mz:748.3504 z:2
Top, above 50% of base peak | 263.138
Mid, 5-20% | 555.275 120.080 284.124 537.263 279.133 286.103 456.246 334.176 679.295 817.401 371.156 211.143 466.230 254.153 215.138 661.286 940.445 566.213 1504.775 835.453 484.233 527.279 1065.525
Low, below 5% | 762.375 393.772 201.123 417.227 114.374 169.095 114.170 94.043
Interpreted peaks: 263.138 (y2 +PF), 334.176 (y3 +A), 817.401 (y8), 566.213 (b5), 679.295 (b6 +L), 286.103 (b3-H2O), 661.286 (b6-H2O), 201.123 (int SI), 211.143 (int LP), 284.124 (int PAD), 371.156 (int PADS), 555.275 (int PADSIA), 120.080 (imm(F))
Best match: DSTFDLPADSIAPF
Chance of being right: 0.90
Mods: none
Elemental formula: C68H98N14O24
Monoisotopic mass: 1494.6878 Da
Mass error: -1.1 ppm
Cleavages seen: 4 of 13
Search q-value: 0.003
Protein: Cap-specific mRNA (nucleoside-2'-O-)-methyltransferase 1 (CMTR1, Q8N1G2)
Residues: 778-791
Taxon: Homo sapiens
Termini: one end was not made by the enzyme
Residues whose order the peaks leave open: D1-D5, P7-I11, P13-F14

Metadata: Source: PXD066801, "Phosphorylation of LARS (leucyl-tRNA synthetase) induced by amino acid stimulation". Sampled organism(s): Homo sapiens. Sample conditions: strain: HEK293T; material: cells; genotype: overexpression of FLAG-tagged LARS; extract: anti-FLAG affinity purification, in-gel digest of LARS band. The digestion used trypsin. Acquired on Orbitrap Eclipse.